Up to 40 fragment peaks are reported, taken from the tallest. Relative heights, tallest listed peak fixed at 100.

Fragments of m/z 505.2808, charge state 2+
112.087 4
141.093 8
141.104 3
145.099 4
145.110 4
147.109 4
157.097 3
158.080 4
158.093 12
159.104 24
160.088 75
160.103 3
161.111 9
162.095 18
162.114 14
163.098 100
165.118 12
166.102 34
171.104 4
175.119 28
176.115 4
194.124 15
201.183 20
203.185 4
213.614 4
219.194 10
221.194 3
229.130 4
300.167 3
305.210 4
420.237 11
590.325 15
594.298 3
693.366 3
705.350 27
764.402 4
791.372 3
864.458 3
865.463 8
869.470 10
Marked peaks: R-NH3 immonium = 112.087; y1-NH3+ = 158.093; y1+ = 175.119; y2-NH3+ = 229.130; y3-NH3+ = 300.167; tag ion = 305.210; b1+ = 420.237; y6+ = 590.325; b3+ = 594.298; b4+ = 693.366; b5+ = 764.402
Best hit: (+304.21)-DSSVAAR, high, 99%
Formula: C34[13C]7H72N13[15N]O15; Precursor mass error: -3.6 ppm; Explained intensity: 17%; Bonds covered: 5 of 6; Protein match: Cleavage and polyadenylation specificity factor subunit 5 (A0A3Q1GSM6); Location: 59-65; Neutral mass: 1008.547 Da; Order not fixed by the main ion series: none

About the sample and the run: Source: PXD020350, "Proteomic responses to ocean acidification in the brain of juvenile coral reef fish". The sample originates from Acanthochromis polyacanthus. Sample conditions: material: whole brain; time: juvenile, 5 weeks old; extract: protein, tryptic peptides, SCX fractionated; mixed channels: control and elevated CO2 (short-term, long-term, inter-generational) for sensitive and tolerant parental phenotypes. The peptides come from proteins digested with trypsin. MS used: Q Exactive HF.